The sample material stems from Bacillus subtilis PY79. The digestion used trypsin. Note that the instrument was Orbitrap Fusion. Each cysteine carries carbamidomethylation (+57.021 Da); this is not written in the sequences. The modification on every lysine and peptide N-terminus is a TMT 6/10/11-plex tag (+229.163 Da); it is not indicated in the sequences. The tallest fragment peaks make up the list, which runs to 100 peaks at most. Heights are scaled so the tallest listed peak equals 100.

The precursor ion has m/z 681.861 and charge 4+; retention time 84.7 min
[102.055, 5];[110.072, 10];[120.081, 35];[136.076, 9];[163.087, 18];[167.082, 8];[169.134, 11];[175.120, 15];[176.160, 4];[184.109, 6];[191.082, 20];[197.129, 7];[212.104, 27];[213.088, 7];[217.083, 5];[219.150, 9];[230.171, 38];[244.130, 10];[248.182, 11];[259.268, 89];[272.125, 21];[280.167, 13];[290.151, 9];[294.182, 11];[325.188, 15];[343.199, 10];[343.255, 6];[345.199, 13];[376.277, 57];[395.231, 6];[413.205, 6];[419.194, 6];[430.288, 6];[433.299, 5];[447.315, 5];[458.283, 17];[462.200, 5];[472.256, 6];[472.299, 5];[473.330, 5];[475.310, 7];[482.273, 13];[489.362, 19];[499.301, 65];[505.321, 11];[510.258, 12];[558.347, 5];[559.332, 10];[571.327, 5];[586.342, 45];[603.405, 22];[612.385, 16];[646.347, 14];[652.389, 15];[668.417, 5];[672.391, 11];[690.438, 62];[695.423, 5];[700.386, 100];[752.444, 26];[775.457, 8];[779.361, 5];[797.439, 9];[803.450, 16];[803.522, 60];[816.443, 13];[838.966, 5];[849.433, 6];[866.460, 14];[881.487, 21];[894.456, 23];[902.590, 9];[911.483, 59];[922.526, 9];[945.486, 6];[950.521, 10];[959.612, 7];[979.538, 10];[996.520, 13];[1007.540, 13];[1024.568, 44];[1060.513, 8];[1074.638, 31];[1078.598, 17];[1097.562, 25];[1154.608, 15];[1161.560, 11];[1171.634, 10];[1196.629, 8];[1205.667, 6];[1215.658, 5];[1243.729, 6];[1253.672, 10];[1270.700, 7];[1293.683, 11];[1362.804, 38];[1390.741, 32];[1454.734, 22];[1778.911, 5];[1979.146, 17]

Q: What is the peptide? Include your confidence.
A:
1) DIQNPNIFVPPVTDEGM[Oxidation]IPNLR (prob. 0.99)

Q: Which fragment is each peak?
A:
ion	m/z
b4	700.39
y4	499.30
b6	911.48
b3	586.34
b7	1024.57
whole tag	230.17
imm(F)	120.08
y13-CH4SO	1390.74
y7-CH4SO	752.44
y10-CH4SO	1097.56
b6-NH3	894.46
y13	1454.73
y8-CH4SO	881.49
b2	458.28
y5	612.39
PNI internal	325.19
b8-NH3	1154.61
y1	175.12
y7	816.44
y4-NH3	482.27
b1	345.20
y9-CH4SO	996.52
b7-NH3	1007.54
PPVTD internal	510.26
VPP internal	294.18
y10	1161.56
y12-CH4SO	1293.68
a4	672.39
b8	1171.63
b9-NH3	1253.67
b5	797.44
y11-CH4SO	1196.63
y9	1060.51
b9	1270.70
a2	430.29
y8	945.49
PNIF internal	472.26
PPVT internal	395.23
PVTD internal	413.21
PNIFV internal	571.33
y6-CH4SO	695.42
a3	558.35
imm(E)	102.06

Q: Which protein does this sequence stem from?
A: Oxalate decarboxylase OxdD (oxdD, O34767), residues 37 to 58.

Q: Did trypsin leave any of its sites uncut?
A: No site was missed.